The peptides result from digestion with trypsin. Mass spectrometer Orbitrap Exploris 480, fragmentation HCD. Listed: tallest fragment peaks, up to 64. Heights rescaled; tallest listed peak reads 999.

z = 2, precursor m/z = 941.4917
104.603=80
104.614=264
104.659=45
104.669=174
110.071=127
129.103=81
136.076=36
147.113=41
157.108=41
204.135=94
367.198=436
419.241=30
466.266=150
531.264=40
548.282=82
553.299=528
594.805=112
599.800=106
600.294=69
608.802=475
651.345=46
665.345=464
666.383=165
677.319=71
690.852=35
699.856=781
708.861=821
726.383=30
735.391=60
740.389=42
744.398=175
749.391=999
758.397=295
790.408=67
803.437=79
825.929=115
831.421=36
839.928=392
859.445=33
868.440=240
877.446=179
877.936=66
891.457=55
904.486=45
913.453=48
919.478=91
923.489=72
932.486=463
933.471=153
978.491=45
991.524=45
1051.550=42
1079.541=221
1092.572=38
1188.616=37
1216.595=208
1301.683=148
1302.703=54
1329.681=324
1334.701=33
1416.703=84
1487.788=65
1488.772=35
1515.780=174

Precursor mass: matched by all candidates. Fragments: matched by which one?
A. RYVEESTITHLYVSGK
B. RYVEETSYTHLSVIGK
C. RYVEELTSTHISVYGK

Candidate C, RYVEELTSTHISVYGK. Tally of matched b and y ions: 18 for A, 8 for B and 28 for C.

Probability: 0.99
Interpreted peaks: 749.391 (b13-H2O 2+), 708.861 (b12 2+), 699.856 (b12-H2O 2+), 553.299 (y5), 608.802 (b10 2+), 665.345 (b11 2+), 932.486 (precursor-H2O 2+), 367.198 (y3), 839.928 (b14 2+), 1329.681 (b11), 758.397 (b13 2+), 868.440 (b15 2+), 1079.541 (b9), 1216.595 (b10), 1515.780 (b13), 666.383 (y6), 466.266 (y4), 1301.683 (a11), 110.071 (immonium H), 599.800 (b10-H2O 2+), 204.135 (y2), 1416.703 (b12), 548.282 (b4), 129.103 (y1-H2O), 803.437 (y7), 677.319 (b5), 600.294 (b10-NH3 2+), 790.408 (b6), 1487.788 (a13), 891.457 (b7), 904.486 (y8), 978.491 (b8), 991.524 (y9), 1051.550 (a9), 147.113 (y1), 531.264 (b4-NH3), 1092.572 (y10), 1188.616 (y11-NH3), 136.076 (immonium Y), 831.421 (b14-NH3 2+), 1334.701 (y12), 419.241 (b3)